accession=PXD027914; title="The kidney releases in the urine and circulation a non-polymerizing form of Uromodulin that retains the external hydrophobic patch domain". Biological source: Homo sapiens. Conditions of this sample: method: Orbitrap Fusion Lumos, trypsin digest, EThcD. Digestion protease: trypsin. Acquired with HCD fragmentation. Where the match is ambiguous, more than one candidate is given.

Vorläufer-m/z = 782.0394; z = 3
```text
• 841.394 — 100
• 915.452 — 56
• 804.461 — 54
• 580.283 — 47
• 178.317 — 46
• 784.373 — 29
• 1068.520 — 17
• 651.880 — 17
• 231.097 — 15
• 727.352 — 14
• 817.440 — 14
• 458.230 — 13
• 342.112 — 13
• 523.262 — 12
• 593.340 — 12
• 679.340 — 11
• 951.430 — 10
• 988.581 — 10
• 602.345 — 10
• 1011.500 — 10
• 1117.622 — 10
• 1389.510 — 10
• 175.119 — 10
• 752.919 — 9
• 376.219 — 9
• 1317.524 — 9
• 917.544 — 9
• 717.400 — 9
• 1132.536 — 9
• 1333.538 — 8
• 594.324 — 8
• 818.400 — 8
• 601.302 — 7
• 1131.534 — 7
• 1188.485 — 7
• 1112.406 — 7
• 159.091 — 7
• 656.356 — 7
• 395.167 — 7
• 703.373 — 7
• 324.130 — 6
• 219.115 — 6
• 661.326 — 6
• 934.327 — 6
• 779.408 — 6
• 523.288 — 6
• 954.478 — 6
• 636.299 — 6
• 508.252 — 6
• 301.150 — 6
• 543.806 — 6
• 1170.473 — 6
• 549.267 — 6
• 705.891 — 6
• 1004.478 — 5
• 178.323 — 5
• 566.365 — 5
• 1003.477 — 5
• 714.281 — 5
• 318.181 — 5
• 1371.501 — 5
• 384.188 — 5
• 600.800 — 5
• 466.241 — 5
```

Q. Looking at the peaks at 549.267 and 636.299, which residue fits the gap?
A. The difference is 87.032, which corresponds to serine (S), residue mass 87.032.

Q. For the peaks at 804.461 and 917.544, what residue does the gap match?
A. Difference 113.083, in line with leucine or isoleucine (L/I) (residue mass 113.084).

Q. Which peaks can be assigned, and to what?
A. 301.15 -> b(3), 376.22 -> y(3), 384.19 -> b(4)-18, 523.29 -> y(4), 549.27 -> b(5), 594.32 -> y(5), 636.30 -> b(6), 656.36 -> y(12)^2+, 705.89 -> y(13)^2+, 714.28 -> b(13)^2+, 779.41 -> y(14)^2+, 804.46 -> y(7), 917.54 -> y(8), 934.33 -> b(8), 988.58 -> y(9), 1117.62 -> y(10)

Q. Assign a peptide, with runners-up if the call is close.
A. {"KGDTFSC[Trioxidation]M[Oxidation]VGHEALPLAFTQK": "90%"}

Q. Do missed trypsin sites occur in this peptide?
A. Missed after K1; count 1.

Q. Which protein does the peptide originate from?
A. Immunoglobulin heavy constant alpha 1 (IGHA1, P01876), residues 307 to 327.

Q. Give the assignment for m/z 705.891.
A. m/z: 705.891 | Ion: y(13)^2+ | Description: the last 13 residues (VGHEALPLAFTQK), charge 2+

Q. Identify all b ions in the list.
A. b3, b5, b6, b8 and b13.